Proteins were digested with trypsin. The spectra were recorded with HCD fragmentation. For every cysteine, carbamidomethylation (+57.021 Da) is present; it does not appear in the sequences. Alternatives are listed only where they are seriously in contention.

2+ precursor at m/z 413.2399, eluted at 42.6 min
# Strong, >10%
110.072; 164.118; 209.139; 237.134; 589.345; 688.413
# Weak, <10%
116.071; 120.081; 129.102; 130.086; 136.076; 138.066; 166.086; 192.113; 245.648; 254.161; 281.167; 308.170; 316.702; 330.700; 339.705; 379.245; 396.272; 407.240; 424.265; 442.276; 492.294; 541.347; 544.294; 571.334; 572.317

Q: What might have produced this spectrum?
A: HVPRAVF (very high)

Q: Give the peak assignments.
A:
ion	m/z
y1	166.086
y4	492.294
y5	589.345
y6	688.413
b2	237.134
b4²⁺	245.648
b5²⁺	281.167
b6²⁺	330.700
y5-NH3	572.317
b5-NH3	544.294
a2	209.139
PR internal	254.161
VPRA internal	424.265
imm(H)	110.072
imm(F)	120.081

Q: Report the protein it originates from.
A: Tubulin alpha-1A chain (TUBA1A, Q71U36), residues 61 to 67; it is shared, with other genes numbering 5.